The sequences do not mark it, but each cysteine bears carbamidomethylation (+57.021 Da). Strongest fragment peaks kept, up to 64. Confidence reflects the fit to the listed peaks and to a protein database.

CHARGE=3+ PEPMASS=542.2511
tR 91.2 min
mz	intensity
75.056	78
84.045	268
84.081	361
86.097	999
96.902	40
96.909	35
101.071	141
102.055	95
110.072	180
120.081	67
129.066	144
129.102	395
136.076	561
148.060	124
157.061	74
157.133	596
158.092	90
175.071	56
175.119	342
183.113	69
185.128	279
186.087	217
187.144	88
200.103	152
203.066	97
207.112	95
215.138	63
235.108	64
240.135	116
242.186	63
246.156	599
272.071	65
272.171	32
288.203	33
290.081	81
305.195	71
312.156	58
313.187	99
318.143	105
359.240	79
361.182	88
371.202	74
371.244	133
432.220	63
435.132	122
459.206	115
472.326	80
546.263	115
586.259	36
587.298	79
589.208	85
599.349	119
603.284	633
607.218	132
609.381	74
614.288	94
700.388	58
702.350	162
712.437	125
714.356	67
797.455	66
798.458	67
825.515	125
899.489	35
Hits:
#1 ECYATIGQVGNADAR | 0.99
Theoretical neutral mass: 1623.7311 Da | Precursor mass error: +0.2 ppm | Bond coverage: 8 of 14 | Measured neutral mass: 1623.731 Da | Residues the ladder does not order: E1-C2, Y3-Q8
Fragment assignments:
m/z 175.119: y1 +R
m/z 246.156: y2 +A
m/z 361.182: y3 +D
m/z 432.220: y4 +A
m/z 546.263: y5 +N
m/z 603.284: y6 +G
m/z 702.350: y7 +V
m/z 290.081: b2 +EC
m/z 158.092: y1-NH3
m/z 586.259: y6-NH3
m/z 272.071: b2-H2O
m/z 435.132: b3-H2O
m/z 607.218: b5-H2O
m/z 102.055: a1
m/z 186.087: internal GQ
m/z 187.144: internal TI-CO
m/z 207.112: internal YA-CO
m/z 215.138: internal TI
m/z 235.108: internal YA
m/z 84.045: Imm-E-H2O
m/z 86.097: Imm-L/I
m/z 101.071: Imm-Q
m/z 136.076: Imm-Y

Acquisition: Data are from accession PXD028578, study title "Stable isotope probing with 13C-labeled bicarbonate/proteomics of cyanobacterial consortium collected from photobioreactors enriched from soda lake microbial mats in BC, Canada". Sample details: organism: cyanobacterial consortium (Candidatus Phormidium alkaliphilum with heterotrophic bacteria); material: cell pellet; treatment: 13C-bicarbonate (2% 13C); setting: stirred photobioreactor, 16:8 h light:dark. The digesting enzyme was trypsin. Note that the data were acquired on Q Exactive with HCD fragmentation.